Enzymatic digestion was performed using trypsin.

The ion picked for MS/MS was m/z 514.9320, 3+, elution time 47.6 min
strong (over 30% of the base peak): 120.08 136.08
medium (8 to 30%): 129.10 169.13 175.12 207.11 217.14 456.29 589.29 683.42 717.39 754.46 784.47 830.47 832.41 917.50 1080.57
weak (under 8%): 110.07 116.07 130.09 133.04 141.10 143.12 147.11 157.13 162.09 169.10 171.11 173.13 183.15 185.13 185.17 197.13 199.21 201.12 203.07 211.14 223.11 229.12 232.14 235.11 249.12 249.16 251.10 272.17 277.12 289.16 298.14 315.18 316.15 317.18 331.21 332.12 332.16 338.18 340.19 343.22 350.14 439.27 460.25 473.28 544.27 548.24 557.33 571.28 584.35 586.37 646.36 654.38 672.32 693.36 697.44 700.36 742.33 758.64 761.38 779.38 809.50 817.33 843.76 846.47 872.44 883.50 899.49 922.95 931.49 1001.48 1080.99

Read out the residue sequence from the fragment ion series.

The uncharged mass of the precursor at m/z 514.9320 (3+) is 1541.774 Da.

y ions read from the C-terminal end; the starting point is water plus a proton (19.018):
y1 175.12: +156.10 = R
y2 232.14: +57.02 = G
y3 331.21: +99.07 = V
y4 460.25: +129.04 = E
y5 589.29: +129.04 = E
y6 717.39: +128.10 = K
y7 830.47: +113.08 = L/I
y8 917.50: +87.03 = S
y9 1080.57: +163.07 = Y
MH+ exceeds the last y ion by 462.21, corresponding to a gap that this step does not resolve

b ions, from the N-terminus, starting at a proton (1.007):
b2 235.11: +234.10 = possibly A + Y, or F + S, or H + P (order not shown)
b3 350.14: +115.03 = D

Given the precursor mass, the b ion at 350.14 and the y ion at 1080.57 break bonds that are 113.08 apart: L/I

These singly charged ions give only part of the sequence: [234.10 Da]DLYSLKEEVGR. Read L as L or I.

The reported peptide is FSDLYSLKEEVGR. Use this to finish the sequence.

234.10 = FS (calculated 234.100)
Whole peptide: calculated 1541.773 Da, measured 1541.774.

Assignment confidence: 0.99
Explained peaks:
  120.08 imm. F
  136.08 imm. Y
  173.13 int(SL-CO)
  175.12 y1
  201.12 int(SL)
  203.07 int(SD)
  207.11 a2
  223.11 int(YS-CO)
  229.12 int(DL)
  232.14 y2
  235.11 b2
  251.10 int(YS)
  298.14 int(SDL-H2O)
  316.15 int(SDL)
  331.21 y3
  332.12 b3-H2O
  350.14 b3
  460.25 y4
  571.28 y5-H2O
  589.29 y5
  700.36 y6-NH3
  717.39 y6
  830.47 y7
  899.49 y8-H2O
  917.50 y8
  1080.57 y9
Looks chimeric with: FEAPLLNAR, 2+, precursor 515.79. Ions: b2 277.12, y4 473.28, y5 586.37, y6 683.42, y7 754.46, y8 883.50